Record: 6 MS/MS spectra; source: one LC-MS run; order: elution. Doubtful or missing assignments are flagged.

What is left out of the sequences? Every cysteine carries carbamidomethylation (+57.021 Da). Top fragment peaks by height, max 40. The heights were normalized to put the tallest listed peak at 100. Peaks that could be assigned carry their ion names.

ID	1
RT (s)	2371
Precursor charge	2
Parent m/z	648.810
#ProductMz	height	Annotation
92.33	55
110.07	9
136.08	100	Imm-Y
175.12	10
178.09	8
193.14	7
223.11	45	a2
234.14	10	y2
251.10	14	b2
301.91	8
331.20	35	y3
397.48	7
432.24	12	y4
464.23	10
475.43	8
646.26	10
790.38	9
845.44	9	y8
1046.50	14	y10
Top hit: YSSNGNLETPSK
Confidence: 90%
Also possible: none found
Modified residues: none
Chemical formula: C54H85N15O22
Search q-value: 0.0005
Order not fixed by the main ion series: Y1-S2, S3-N4, G5-E8, S11-K12

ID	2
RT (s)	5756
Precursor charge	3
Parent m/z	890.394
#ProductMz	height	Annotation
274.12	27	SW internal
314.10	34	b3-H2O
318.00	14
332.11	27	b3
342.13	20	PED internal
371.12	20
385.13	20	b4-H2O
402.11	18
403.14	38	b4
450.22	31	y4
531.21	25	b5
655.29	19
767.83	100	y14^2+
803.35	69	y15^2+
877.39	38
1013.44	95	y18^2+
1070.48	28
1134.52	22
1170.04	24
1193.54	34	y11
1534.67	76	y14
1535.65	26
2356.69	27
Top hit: DSEAQISWFAPEDHGYGTEVSSEK
Confidence: 90%
Also possible: none found
Modified residues: none
Chemical formula: C116H165N29O44
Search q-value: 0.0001
Order not fixed by the main ion series: D1-E3, S7-F9, P11-D13, H14-V20, S21-K24

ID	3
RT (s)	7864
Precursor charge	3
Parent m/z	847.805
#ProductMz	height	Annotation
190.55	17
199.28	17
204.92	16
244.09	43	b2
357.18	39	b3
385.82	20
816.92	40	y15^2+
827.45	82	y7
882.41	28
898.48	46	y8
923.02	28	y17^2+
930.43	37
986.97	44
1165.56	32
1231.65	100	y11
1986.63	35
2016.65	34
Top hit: QDLINLLVTQATPHVAPVMPLDR
Confidence: 90%
Also possible: none found
Modified residues: none
Chemical formula: C113H189N31O33S
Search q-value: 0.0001
Order not fixed by the main ion series: Q1-D2, I4-L6, L7-V8, T9-T12, P13-V15, P17-R23

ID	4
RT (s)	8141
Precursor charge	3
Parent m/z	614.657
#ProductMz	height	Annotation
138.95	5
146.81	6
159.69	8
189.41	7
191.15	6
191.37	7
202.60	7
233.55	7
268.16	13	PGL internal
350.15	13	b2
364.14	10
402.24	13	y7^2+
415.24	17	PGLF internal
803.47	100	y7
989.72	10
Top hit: YWLFSNEVPGLFIEK
Confidence: 60%
Also possible: other, 40%

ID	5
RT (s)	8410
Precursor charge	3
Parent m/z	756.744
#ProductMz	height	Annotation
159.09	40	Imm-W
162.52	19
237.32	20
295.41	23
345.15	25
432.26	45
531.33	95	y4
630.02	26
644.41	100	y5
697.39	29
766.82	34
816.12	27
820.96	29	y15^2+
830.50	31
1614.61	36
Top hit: DGRLWAGDQILEVNGIDLRK
Confidence: 60%
Also possible: EGLGGGLIGPQELDTWLVGTVR at M+1, 15%; other, 25%
The fragments do not clearly separate these candidates.

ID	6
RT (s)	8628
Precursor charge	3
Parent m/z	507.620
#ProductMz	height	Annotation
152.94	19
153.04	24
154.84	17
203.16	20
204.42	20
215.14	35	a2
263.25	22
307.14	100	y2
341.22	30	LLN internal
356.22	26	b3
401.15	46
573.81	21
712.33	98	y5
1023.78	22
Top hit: ELLLNLIEYLCK
Confidence: 90%
Also possible: none found
Modified residues: only the fixed ones
Chemical formula: C70H117N15O20S
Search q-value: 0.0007
Order not fixed by the main ion series: E1-L3, L4-I7, E8-L10, C11-K12

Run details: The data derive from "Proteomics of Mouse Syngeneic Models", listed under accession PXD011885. This one is from Mus musculus. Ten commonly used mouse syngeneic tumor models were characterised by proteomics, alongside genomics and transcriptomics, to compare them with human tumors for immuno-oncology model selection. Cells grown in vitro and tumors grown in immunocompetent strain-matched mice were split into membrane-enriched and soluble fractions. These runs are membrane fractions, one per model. Experimental condition: strain: 4T1; tumor type: breast cancer; extract: membrane-enriched fraction. Peptides were generated by digestion with trypsin. Instrument: Q Exactive, HCD.